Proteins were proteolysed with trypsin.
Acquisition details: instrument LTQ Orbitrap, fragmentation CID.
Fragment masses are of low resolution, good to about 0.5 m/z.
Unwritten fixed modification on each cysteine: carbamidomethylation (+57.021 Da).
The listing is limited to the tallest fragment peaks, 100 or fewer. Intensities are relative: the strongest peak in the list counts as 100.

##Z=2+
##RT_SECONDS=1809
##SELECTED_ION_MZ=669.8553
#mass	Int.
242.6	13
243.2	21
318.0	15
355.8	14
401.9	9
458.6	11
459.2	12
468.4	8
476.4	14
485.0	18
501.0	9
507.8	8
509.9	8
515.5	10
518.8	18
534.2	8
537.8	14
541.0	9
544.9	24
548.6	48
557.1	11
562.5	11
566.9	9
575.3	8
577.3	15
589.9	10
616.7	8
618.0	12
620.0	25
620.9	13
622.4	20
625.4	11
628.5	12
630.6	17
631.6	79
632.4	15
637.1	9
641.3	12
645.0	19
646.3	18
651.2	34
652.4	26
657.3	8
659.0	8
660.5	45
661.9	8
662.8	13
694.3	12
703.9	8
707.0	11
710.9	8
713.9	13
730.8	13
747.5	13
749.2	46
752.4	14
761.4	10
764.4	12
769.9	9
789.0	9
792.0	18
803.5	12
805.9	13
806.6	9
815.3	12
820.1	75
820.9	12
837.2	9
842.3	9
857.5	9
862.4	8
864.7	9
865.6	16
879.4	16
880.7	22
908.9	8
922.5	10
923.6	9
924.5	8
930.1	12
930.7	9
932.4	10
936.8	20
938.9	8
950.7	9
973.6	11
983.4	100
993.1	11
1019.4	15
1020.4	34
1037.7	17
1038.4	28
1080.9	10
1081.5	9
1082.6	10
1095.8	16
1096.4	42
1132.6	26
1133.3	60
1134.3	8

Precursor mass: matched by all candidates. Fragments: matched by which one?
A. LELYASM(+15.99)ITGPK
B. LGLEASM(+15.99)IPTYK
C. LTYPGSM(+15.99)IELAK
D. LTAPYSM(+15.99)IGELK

A fits best. Matches among the b and y ions: 13 for A, 1 for B, 3 for C and 2 for D.

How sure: very high
What each peak is:
| m/z | ion |
|---|---|
| 548.6 | y10^2+ |
| 660.5 | precursor-H2O^2+ |
| 749.2 | y7 |
| 820.1 | y8 |
| 983.4 | y9 |
| 1020.4 | b9-H2O |
| 1038.4 | b9 |
| 1096.4 | y10 |